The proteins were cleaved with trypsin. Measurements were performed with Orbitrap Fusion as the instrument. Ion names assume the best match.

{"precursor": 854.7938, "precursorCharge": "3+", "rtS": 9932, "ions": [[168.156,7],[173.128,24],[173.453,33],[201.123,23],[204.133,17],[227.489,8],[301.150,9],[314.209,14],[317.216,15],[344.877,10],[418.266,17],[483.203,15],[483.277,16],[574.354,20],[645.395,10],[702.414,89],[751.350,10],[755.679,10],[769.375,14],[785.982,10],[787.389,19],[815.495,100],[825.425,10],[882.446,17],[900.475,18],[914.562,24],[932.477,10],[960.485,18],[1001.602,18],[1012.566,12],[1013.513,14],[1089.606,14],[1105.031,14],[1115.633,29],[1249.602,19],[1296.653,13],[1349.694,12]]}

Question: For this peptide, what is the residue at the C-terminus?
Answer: Lysine, symbol K.

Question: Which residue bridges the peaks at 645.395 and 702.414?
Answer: The match is glycine (G): gap 57.019, residue mass 57.021.

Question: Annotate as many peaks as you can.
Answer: 204.133 y(2) | 317.216 y(3) | 418.266 y(4) | 574.354 y(6) | 645.395 y(7) | 702.414 y(8) | 815.495 y(9) | 914.562 y(10) | 1001.602 y(11) | 1115.633 y(12) | 201.123 b(2) | 314.209 b(3) | 787.389 b(8) | 900.475 b(9) | 1249.602 b(12) | 769.375 b(8)-H2O | 882.446 b(9)-H2O | 173.128 a(2) | 301.150 int. VNS

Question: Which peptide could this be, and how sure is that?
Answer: SIIGEGTEIYGEVVNSVIGAGVTIGK, probability 99%